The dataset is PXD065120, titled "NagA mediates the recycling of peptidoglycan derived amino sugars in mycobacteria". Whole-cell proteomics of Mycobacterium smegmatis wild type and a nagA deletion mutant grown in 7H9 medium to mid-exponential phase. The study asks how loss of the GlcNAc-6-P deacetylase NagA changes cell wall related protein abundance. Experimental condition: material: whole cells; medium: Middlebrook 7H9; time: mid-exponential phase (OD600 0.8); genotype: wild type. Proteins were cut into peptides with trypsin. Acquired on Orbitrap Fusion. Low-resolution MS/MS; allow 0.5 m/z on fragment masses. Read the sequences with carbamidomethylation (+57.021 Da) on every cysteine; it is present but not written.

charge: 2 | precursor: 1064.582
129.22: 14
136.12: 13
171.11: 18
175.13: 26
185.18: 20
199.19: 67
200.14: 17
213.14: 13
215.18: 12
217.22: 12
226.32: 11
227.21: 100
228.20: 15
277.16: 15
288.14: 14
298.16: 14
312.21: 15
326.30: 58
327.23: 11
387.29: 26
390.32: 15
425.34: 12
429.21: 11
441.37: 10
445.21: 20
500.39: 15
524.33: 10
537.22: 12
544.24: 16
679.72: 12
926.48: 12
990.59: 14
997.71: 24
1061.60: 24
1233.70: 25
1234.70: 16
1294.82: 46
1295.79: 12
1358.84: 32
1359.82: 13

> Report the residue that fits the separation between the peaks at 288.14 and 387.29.
The interval measures 99.15 and matches valine (V), residue mass 99.07.

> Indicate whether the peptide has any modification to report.
Yes. Modification(s): oxidation on M13.

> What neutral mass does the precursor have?
Subtract 1.00728 from the m/z and multiply the result by 2: 2127.149 Da.

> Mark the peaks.
175.13 → y1 +R
288.14 → y2 +L
387.29 → y3 +V
500.39 → y4 +I
990.59 → y8
1061.60 → y9 +A
1358.84 → y12 +PSL
227.21 → b2 +IL
326.30 → b3 +V
425.34 → b4 +V
199.19 → a2
298.16 → a3
926.48 → a9
1359.82 → y12 M+1

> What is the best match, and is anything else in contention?
ILVVDDDPSLAEM[+15.9949]LTIVLR (very strong)

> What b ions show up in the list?
b2, b3 and b4.